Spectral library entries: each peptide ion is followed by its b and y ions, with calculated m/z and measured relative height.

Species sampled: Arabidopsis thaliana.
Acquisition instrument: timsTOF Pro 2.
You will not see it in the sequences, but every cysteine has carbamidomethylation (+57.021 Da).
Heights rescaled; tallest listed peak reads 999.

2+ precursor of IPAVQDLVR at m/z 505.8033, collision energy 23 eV
502.2984 609 y4
509.3082 410 b5
630.3569 999 y5
729.4254 349 y6
737.4192 287 b7
800.4625 712 y7
897.5153 438 y8

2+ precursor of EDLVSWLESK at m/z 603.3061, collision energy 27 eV
245.0768 524 b2
358.1609 502 b3
363.1874 546 y3
476.2715 442 y4
662.3508 459 y5
749.3828 999 y6
848.4512 262 y7
961.5353 448 y8

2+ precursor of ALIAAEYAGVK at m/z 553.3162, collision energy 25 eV
440.2867 267 b5
569.3293 369 b6
666.3457 490 y6
737.3828 747 y7
808.4199 999 y8
921.5040 209 y9

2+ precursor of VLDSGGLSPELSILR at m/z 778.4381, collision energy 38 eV
288.2030 737 y2
415.2187 826 b4
472.2402 999 b5
529.2617 519 b6
601.4032 967 y5
642.3457 544 b7
827.4985 717 y7
914.5306 371 y8
1027.6146 852 y9
1084.6361 64 y10
1141.6576 58 y11
1343.7166 307 y13

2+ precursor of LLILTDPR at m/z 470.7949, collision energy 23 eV
227.1754 132 b2
272.1717 869 y2
340.2595 231 b3
387.1987 150 y3
453.3435 233 b4
488.2463 297 y4
601.3304 333 y5
669.4182 185 b6
714.4145 999 y6
827.4985 313 y7

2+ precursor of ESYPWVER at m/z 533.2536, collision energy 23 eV
403.2299 795 y3
589.3093 338 y4
686.3621 999 y5
849.4254 542 y6
936.4574 432 y7

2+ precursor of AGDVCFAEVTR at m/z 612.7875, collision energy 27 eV
244.0928 999 b3
503.1919 360 b5
504.2776 707 y4
575.3148 550 y5
650.2603 245 b6
722.3832 550 y6
882.4138 897 y7
981.4822 469 y8